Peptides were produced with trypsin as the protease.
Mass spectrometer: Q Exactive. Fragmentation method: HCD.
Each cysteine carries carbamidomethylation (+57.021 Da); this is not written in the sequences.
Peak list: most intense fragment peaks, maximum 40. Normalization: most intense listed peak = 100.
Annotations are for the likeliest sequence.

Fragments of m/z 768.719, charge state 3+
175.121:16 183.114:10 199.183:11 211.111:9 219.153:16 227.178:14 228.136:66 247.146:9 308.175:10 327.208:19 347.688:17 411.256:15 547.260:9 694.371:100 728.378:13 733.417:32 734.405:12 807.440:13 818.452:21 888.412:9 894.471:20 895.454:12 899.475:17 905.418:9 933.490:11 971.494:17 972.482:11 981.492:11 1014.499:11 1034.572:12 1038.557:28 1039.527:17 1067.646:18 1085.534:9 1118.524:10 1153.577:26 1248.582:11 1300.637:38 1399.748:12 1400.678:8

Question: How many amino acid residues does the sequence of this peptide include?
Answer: Number of residues: 21.

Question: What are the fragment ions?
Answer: 694.371 (y6), 228.136 (b2), 1300.637 (y12), 1038.557 (y10), 1153.577 (y11), 894.471 (y8), 327.208 (b3), 347.688 (y6++), 219.153 (internal-FV-CO), 175.121 (y1), 411.256 (y3), 807.440 (y7), 981.492 (y9), 1248.582 (b11-H2O), 247.146 (internal-FV), 905.418 (b8), 888.412 (y16++), 211.111 (b2-NH3)

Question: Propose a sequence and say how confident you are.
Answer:
* LNVMADNFVFDGSSLPADVHR (confidence 0.99)

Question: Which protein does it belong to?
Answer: Lipid scramblase CLPTM1L (CLPTM1L, Q96KA5), residues 176 to 196.

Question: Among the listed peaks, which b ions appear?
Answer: b2, b3 and b8.

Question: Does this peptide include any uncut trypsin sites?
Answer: Zero.

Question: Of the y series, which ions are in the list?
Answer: y1, y3, y6, y7, y8, y9, y10, y11, y12 and y16.